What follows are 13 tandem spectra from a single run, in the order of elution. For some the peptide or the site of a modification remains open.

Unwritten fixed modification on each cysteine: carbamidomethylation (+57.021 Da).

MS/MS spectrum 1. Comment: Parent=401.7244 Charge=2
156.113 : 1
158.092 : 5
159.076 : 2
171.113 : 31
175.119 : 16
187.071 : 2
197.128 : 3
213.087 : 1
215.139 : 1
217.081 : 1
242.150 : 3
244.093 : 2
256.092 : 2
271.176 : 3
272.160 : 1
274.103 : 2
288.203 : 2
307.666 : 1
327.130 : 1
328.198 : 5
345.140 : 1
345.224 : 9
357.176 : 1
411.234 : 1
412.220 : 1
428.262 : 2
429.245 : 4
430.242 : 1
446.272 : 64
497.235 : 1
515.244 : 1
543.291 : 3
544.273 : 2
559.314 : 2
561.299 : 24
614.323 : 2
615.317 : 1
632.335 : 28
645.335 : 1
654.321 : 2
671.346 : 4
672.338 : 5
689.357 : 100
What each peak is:
175.119  y1
288.203  y2
345.224  y3
446.272  y4
561.299  y5
632.335  y6
689.357  y7
171.113  b2
242.150  b3
357.176  b4
515.244  b6
158.092  y1-NH3
271.176  y2-NH3
328.198  y3-NH3
428.262  y4-H2O
429.245  y4-NH3
543.291  y5-H2O
544.273  y5-NH3
614.323  y6-H2O
307.666  y6-H2O++
671.346  y7-H2O
497.235  b6-H2O
159.076  int. TG
187.071  int. AD
217.081  int. DT
244.093  int. GAD
256.092  int. DTG-H2O
272.160  int. TGL
274.103  int. DTG
345.140  int. GADT
Interpretation: LGADTGLR
Confidence: 0.99
Other possibilities: none found
Calculated mass: 801.4345 Da; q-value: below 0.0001

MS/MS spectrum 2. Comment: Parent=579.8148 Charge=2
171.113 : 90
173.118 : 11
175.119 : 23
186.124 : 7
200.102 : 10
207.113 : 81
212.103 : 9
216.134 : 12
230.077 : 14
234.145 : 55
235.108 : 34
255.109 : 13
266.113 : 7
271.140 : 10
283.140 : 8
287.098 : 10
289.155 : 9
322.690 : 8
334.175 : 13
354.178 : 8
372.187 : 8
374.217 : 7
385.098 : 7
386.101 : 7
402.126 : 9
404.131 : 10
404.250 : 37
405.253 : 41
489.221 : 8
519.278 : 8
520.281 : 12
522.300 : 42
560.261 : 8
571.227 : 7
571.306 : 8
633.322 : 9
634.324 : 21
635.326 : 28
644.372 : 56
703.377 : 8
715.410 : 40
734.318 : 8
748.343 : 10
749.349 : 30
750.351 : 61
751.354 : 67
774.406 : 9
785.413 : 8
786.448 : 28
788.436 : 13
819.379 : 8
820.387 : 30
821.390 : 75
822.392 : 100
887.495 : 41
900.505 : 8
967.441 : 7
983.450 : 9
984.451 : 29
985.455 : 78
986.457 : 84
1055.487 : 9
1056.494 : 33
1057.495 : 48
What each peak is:
175.119  y1
374.217  y3
703.377  y6
774.406  y7
887.495  y8
522.300  y9++
785.413  b7
255.109  b2-NH3
571.306  precursor-NH3++
Interpretation: DRLATVEAQR
Confidence: 0.90
Other possibilities: none found
Calculated mass: 1157.6153 Da; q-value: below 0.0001

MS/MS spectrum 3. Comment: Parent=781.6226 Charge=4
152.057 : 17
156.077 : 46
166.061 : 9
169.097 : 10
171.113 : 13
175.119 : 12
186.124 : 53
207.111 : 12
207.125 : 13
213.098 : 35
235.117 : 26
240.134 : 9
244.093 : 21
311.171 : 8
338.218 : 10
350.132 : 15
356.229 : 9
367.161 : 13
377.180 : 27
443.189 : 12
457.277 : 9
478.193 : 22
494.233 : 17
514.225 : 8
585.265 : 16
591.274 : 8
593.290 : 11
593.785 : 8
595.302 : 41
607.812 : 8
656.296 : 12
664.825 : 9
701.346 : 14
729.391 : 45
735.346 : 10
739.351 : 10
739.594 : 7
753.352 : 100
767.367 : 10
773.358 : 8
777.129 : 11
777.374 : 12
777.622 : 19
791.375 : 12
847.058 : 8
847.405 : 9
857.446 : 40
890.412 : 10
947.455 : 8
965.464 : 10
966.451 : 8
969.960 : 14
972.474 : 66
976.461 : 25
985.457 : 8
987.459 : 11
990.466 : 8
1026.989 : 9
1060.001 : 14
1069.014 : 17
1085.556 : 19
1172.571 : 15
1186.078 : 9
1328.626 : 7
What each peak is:
156.077  y1
213.098  y2
443.189  y4
514.225  y5
585.265  y6
656.296  y7
753.352  y8
377.180  y8++
890.412  y9
987.459  y10
494.233  y10++
593.290  y12++
976.461  y19++
1026.989  y20++
767.367  y30++++
171.113  b2
356.229  b4
457.277  b5
701.346  b7
969.960  b19++
1069.014  b21++
735.346  y8-H2O
338.218  b4-H2O
1060.001  b21-H2O++
777.374  precursor-NH3++++
169.097  int. AP
186.124  int. GK
207.125  int. PH-CO
235.117  int. PH
240.134  int. PAA
244.093  int. DQ
311.171  int. PAAA
777.622  precursor-NH3++++ 13C
Interpretation: GLGKTEDQGNATPSERAPEPTPHPAAATEGH
Confidence: 0.99
Other possibilities: none found
Calculated mass: 3122.4653 Da; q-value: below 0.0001
Probable second peptide in the scan: AYDQIDGAPEEKAR, charge 2, m/z 781.88; its peaks: y1 175.119, b3 350.132, b4 478.193, b5 591.274, y6 729.391, y8 857.446, y9 972.474, y10 1085.556

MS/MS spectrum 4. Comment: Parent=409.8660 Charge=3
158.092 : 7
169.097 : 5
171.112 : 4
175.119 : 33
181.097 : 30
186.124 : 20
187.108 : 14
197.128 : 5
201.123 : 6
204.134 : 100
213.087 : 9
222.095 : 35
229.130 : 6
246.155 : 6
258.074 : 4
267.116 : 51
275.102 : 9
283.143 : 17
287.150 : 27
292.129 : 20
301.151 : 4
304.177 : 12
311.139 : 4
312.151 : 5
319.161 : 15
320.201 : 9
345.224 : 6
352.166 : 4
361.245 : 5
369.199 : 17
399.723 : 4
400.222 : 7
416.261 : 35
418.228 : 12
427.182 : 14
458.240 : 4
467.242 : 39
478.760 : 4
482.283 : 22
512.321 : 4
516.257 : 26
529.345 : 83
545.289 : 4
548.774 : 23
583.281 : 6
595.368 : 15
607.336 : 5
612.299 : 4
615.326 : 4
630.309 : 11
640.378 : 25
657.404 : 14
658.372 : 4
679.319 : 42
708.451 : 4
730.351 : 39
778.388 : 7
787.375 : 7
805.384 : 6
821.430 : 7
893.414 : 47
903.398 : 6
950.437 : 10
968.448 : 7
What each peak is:
204.134  y2
319.161  y3
418.228  y4
630.309  y6
467.242  y8++
548.774  y9++
186.124  y2-H2O
187.108  y2-NH3
301.151  y3-H2O
400.222  y4-H2O
612.299  y6-H2O
458.240  y8-H2O++
267.116  a2
427.182  int. PDVD
516.257  int. FRPD
Interpretation: MYFRPDVDGK
Confidence: 0.99
Other possibilities: none found
Calculated mass: 1226.5754 Da; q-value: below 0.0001

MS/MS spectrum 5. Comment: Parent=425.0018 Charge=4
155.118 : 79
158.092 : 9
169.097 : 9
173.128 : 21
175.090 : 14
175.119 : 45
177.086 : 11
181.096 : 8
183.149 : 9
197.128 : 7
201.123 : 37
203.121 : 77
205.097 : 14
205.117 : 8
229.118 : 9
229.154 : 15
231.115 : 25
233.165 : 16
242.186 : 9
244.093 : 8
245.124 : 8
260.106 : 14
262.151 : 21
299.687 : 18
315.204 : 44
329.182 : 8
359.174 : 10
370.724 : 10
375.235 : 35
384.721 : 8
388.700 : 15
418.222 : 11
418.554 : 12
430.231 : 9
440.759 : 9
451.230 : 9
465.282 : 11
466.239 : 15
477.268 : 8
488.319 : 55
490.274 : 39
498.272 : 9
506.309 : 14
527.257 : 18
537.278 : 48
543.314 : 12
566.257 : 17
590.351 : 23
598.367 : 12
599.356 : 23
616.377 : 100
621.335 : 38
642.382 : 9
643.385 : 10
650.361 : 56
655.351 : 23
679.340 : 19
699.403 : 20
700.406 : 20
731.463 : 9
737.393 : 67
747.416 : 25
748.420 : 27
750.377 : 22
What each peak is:
175.119  y1
490.274  y4
731.463  y6
465.282  y8++
643.385  y11++
158.092  b3++
527.257  b5
655.351  b6
384.721  b7++
Interpretation: SARPDKIPTLKPAFR
Confidence: 0.90
Other possibilities: none found
Calculated mass: 1695.9784 Da; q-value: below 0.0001
Probable second peptide in the scan: FGVIDPAK, charge 2, m/z 423.74; its peaks: b2 205.097, y3 315.204, y4 430.231, y5 543.314, y6 642.382, y7 699.403

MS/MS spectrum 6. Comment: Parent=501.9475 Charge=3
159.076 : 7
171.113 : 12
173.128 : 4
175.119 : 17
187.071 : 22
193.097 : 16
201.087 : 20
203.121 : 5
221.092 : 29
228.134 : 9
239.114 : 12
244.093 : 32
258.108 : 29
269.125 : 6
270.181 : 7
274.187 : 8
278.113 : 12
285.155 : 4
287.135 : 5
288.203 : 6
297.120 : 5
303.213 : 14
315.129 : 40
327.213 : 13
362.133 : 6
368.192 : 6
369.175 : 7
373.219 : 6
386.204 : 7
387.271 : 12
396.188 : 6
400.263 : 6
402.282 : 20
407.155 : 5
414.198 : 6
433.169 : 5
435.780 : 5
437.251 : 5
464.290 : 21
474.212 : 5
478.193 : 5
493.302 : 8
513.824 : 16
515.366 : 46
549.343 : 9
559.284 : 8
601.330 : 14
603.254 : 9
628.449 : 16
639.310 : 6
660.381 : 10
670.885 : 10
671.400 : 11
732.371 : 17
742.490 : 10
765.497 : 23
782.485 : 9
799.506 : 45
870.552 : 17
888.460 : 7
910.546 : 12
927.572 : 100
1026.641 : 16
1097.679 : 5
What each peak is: no assignments
Interpretation: none found

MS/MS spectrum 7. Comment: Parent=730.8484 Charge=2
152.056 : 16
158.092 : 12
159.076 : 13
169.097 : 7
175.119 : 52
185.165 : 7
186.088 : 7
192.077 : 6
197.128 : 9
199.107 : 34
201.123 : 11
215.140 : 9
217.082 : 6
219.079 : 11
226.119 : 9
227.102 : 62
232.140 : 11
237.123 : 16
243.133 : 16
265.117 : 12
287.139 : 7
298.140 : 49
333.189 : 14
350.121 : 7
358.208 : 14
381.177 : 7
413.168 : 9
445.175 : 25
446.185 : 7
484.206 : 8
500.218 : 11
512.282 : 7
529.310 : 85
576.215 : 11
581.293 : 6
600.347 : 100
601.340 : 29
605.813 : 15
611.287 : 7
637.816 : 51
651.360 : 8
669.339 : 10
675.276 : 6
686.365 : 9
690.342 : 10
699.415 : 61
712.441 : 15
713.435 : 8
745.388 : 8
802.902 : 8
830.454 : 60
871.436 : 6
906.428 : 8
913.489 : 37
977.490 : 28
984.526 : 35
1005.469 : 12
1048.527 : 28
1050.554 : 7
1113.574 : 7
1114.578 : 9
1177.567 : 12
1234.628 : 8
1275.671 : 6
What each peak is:
175.119  y1
232.140  y2
333.189  y3
529.310  y5
600.347  y6
699.415  y7
830.454  y8
977.490  y9
1048.527  y10
1177.567  y11
637.816  y12++
413.168  b4
484.206  b5
158.092  y1-NH3
512.282  y5-NH3
913.489  y9-CH4SO
984.526  y10-CH4SO
1113.574  y11-CH4SO
605.813  y12-CH4SO++
159.076  a2
169.097  int. AP
197.128  int. PV
199.107  int. PE-CO
201.123  int. VT
219.079  int. AM(+15.99)
227.102  int. PE
298.140  int. APE
350.121  int. AM(+15.99)M
445.175  int. PEAM(+15.99)
576.215  int. PEAM(+15.99)M
1114.578  y11-CH4SO 13C
Interpretation: DAPEAM(+15.99)MVAPVTGR
Confidence: 0.99
Other possibilities: none found
Calculated mass: 1459.6799 Da; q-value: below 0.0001

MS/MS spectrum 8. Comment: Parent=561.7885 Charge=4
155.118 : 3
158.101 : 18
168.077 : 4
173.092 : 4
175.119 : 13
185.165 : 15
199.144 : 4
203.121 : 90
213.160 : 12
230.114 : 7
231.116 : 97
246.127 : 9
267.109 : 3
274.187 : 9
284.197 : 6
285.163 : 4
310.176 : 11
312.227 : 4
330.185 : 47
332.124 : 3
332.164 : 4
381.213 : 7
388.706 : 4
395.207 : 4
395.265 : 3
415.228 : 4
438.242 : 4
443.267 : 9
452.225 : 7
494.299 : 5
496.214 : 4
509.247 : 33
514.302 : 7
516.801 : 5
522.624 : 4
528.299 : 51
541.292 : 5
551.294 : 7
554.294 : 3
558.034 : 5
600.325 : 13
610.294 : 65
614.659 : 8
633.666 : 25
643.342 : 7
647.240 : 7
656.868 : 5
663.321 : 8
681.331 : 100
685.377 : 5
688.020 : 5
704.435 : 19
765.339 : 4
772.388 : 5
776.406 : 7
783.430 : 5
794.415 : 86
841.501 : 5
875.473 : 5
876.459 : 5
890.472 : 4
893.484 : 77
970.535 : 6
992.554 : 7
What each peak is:
310.176  y2
381.213  y3
494.299  y4
704.435  y6
841.501  y7
970.535  y8
600.325  y10++
656.868  y11++
438.242  y11+++
663.321  y17+++
443.267  b4
514.302  b5
643.342  b6
772.388  b7
541.292  y9-NH3++
Interpretation: KKADAEECLTQEHPLLAYK
Confidence: 0.90
Other possibilities: none found
Calculated mass: 2243.1256 Da; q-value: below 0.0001

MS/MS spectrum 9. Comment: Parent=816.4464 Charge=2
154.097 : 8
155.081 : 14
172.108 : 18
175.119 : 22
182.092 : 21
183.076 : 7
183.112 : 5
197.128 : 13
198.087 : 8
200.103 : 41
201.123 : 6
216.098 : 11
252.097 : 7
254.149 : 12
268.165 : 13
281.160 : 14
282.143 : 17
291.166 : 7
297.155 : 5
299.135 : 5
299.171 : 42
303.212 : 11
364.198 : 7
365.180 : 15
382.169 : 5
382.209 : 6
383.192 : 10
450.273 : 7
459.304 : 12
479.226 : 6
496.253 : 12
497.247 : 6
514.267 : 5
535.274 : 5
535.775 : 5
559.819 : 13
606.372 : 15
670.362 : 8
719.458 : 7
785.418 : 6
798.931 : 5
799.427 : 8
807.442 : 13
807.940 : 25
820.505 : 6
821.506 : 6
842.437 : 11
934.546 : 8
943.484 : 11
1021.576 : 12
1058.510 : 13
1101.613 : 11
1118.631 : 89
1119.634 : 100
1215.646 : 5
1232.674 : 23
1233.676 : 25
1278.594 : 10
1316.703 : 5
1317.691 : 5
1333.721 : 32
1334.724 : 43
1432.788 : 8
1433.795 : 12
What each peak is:
175.119  y1
303.212  y2
459.304  y4
606.372  y5
719.458  y6
820.505  y7
934.546  y8
1021.576  y9
1118.631  y10
559.819  y10++
1232.674  y11
1333.721  y12
1432.788  y13
200.103  b2
299.171  b3
514.267  b5
1101.613  y10-NH3
1215.646  y11-NH3
1316.703  y12-NH3
182.092  b2-H2O
183.076  b2-NH3
281.160  b3-H2O
282.143  b3-NH3
382.209  b4-H2O
383.192  b4-NH3
496.253  b5-H2O
172.108  a2
807.442  precursor-H2O++
807.940  precursor-NH3++
183.112  int. VT-H2O
198.087  int. TN-H2O
201.123  int. VT
216.098  int. TN
299.135  int. NPS
821.506  y7 13C
1119.634  y10 13C
1233.676  y11 13C
1334.724  y12 13C
1433.795  y13 13C
Interpretation: QAVTNPSNTIFGVKR
Confidence: 0.99
Other possibilities: none found
Calculated mass: 1630.8791 Da; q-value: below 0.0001

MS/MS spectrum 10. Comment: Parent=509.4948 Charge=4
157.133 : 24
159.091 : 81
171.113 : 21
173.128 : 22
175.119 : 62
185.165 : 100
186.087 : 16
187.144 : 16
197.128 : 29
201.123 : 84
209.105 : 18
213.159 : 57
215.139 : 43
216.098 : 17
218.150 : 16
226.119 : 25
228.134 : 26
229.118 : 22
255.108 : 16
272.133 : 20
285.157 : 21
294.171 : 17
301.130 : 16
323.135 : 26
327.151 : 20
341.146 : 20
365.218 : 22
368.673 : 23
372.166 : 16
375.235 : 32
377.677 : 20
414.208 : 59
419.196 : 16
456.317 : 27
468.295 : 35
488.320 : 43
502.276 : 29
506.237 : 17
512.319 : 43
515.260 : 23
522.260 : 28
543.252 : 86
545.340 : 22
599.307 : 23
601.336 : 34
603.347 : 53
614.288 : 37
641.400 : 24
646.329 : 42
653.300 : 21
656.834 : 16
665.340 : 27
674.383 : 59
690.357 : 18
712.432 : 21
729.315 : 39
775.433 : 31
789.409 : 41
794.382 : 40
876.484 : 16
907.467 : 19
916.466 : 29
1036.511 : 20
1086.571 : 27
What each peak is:
365.218  y3
502.276  y4
665.340  y5
794.382  y6
907.467  y7
1036.511  y8
272.133  b2
414.208  b4
543.252  b5
614.288  b6
729.315  b7
255.108  b2-NH3
515.260  a5
372.166  int. YHA
Interpretation: DRAAEADNGVEIEYHAFK
Confidence: 0.99
Other possibilities: none found
Calculated mass: 2033.9443 Da; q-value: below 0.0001

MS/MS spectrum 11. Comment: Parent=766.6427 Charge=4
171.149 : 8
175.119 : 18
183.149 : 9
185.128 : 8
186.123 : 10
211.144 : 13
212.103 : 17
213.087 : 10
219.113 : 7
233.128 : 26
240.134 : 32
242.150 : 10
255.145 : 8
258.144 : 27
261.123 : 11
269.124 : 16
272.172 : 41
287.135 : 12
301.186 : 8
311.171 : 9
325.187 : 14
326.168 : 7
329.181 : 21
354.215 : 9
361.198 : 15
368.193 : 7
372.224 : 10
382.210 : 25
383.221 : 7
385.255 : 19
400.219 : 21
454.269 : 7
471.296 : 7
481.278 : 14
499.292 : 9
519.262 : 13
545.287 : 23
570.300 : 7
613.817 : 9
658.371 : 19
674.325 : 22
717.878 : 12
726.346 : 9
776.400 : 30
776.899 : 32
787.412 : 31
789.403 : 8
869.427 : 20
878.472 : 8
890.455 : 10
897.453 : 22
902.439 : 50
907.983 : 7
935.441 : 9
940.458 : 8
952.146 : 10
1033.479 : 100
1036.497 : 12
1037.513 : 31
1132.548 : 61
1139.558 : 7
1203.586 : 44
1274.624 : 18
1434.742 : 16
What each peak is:
175.119  y1
361.198  y2
674.325  y5
613.817  y10++
776.400  y13++
890.455  y15++
897.453  y24+++
211.144  b2
183.149  a2
776.899  y13++ 13C
Interpretation: IPYPDLAEDAAKLDPVEAPLRDPSEWR
Confidence: 0.90
Other possibilities: none found
Calculated mass: 3062.5349 Da; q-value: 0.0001

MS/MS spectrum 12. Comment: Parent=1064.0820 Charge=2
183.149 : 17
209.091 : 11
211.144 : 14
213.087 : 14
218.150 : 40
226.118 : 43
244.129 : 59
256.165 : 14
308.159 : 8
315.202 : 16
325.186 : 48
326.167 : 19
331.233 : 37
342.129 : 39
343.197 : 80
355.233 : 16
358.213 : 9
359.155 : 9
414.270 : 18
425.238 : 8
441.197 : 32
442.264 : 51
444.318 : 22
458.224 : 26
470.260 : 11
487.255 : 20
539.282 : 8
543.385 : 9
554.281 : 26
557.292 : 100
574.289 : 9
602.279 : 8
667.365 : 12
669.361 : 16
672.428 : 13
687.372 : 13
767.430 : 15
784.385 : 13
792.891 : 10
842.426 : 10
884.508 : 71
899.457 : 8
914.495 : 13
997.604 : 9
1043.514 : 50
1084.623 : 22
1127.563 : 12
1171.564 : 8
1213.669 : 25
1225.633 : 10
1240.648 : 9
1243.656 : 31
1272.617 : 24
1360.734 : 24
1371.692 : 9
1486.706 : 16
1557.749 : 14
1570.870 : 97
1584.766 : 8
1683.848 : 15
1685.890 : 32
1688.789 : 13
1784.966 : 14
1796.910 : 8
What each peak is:
218.150  y2
331.233  y3
444.318  y4
543.385  y5
672.428  y6
884.508  y8
1084.623  y10
1213.669  y11
1360.734  y12
1570.870  y14
1685.890  y15
1784.966  y16
244.129  b2
343.197  b3
442.264  b4
557.292  b5
767.430  b7
914.495  b8
1243.656  b11
1584.766  b14
792.891  b14++
1683.848  b15
842.426  b15++
226.118  b2-H2O
325.186  b3-H2O
326.167  b3-NH3
425.238  b4-NH3
539.282  b5-H2O
1225.633  b11-H2O
784.385  b14-NH3++
315.202  a3
414.270  a4
183.149  int. PL-CO
211.144  int. PL
213.087  int. DP
342.129  int. PDE
358.213  int. PLF
441.197  int. PDEV
487.255  int. PLFE
554.281  int. PDEVI
574.289  int. PLFES
667.365  int. PDEVII
687.372  int. PLFESL
Interpretation: DKVVDPLFESLPDEVIIAK
Confidence: 0.99
Other possibilities: none found
Calculated mass: 2126.1511 Da; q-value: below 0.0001

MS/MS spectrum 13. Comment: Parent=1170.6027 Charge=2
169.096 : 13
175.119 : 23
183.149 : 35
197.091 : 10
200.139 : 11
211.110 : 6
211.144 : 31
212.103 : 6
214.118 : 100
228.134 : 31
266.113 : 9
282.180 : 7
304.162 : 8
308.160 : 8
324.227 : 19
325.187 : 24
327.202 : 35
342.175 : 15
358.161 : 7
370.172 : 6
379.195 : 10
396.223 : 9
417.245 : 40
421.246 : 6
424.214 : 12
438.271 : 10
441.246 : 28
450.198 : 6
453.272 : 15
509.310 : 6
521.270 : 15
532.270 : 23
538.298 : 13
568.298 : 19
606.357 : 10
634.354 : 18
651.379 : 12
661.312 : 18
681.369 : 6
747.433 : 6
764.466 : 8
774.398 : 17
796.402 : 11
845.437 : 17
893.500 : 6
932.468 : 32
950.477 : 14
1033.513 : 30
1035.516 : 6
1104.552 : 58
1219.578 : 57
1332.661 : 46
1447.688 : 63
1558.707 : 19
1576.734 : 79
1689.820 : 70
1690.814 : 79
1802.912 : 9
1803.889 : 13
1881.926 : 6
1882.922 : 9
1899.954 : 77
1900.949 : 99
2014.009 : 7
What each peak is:
175.119  y1
304.162  y2
417.245  y3
532.270  y4
661.312  y5
774.398  y6
845.437  y7
932.468  y8
1033.513  y9
1104.552  y10
1219.578  y11
1332.661  y12
1447.688  y13
1576.734  y14
1689.820  y15
1802.912  y16
1899.954  y17
950.477  y17++
2014.009  y18
214.118  b2
327.202  b3
441.246  b4
538.298  b5
651.379  b6
764.466  b7
893.500  b8
1558.707  y14-H2O
1881.926  y17-H2O
1882.922  y17-NH3
197.091  b2-NH3
424.214  b4-NH3
521.270  b5-NH3
634.354  b6-NH3
747.433  b7-NH3
183.149  int. PI-CO
200.139  int. NL-CO
211.144  int. PI
212.103  int. NP
228.134  int. NL
324.227  int. PIL
325.187  int. LNP
342.175  int. NLN
358.161  int. LED
438.271  int. LNPI
453.272  int. PILE
568.298  int. PILED
1690.814  y15 13C
1900.949  y17 13C
Interpretation: VNLNPILEDLDATSALEDLER
Confidence: 0.99
Other possibilities: none found
Calculated mass: 2339.1856 Da; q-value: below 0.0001

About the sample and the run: The study's record names Alteromonas macleodii and Ruegeria pomeroyi DSS-3. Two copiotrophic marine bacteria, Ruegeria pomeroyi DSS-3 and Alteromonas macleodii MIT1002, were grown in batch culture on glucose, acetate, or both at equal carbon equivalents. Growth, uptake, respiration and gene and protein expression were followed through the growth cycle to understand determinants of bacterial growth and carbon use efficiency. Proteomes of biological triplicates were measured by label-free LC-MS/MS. Recorded for this sample: strain: DSS-3; material: cells; medium: glucose + acetate. Protease used: trypsin. Instrument = Orbitrap Fusion.